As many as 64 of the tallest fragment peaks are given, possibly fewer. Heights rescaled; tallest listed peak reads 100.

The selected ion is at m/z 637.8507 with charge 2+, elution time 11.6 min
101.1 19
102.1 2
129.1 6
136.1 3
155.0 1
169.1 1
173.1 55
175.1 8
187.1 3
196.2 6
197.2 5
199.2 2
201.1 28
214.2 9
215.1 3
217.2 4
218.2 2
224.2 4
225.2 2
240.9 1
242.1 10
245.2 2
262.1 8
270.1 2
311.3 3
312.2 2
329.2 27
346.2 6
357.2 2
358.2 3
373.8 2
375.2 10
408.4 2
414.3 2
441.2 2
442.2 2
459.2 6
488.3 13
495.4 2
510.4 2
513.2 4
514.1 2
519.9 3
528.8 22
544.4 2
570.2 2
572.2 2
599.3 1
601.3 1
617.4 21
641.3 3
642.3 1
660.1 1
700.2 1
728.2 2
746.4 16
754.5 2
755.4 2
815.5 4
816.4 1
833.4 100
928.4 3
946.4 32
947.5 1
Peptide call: SLQISEELLSR [secure, 99%]
Modifications: none | Molecular formula: C54H95N15O20 | Precursor error: -0.7 ppm | Matched intensity: 72% | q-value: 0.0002 | Precursor neutral mass: 1273.687 Da
Labelled peaks:
101.1 19 n/a
102.1 2 n/a
129.1 6 n/a
136.1 3 n/a
155.0 1 n/a
169.1 1 n/a
173.1 55 a2
175.1 8 y1
187.1 3 n/a
196.2 6 n/a
197.2 5 n/a
199.2 2 n/a
201.1 28 b2
214.2 9 n/a
215.1 3 n/a
217.2 4 n/a
218.2 2 n/a
224.2 4 n/a
225.2 2 n/a
240.9 1 n/a
242.1 10 n/a
245.2 2 n/a
262.1 8 y2
270.1 2 n/a
311.3 3 b3-H2O
312.2 2 n/a
329.2 27 b3
346.2 6 n/a
357.2 2 y3-H2O
358.2 3 y3-NH3
373.8 2 y6++
375.2 10 y3
408.4 2 n/a
414.3 2 a4
441.2 2 n/a
442.2 2 n/a
459.2 6 n/a
488.3 13 y4
495.4 2 n/a
510.4 2 n/a
513.2 4 n/a
514.1 2 n/a
519.9 3 n/a
528.8 22 y9-H2O++
544.4 2 n/a
570.2 2 n/a
572.2 2 n/a
599.3 1 n/a
601.3 1 n/a
617.4 21 y5
641.3 3 b6-NH3
642.3 1 b6-NH3 isotope
660.1 1 n/a
700.2 1 n/a
728.2 2 n/a
746.4 16 y6
754.5 2 n/a
755.4 2 n/a
815.5 4 y7-H2O
816.4 1 n/a
833.4 100 y7
928.4 3 n/a
946.4 32 y8
947.5 1 y8 isotope

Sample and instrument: The proteins were cleaved with trypsin. The mass spectrometer used for acquisition was Orbitrap Fusion Lumos. Low-resolution MS/MS; allow 0.5 m/z on fragment masses.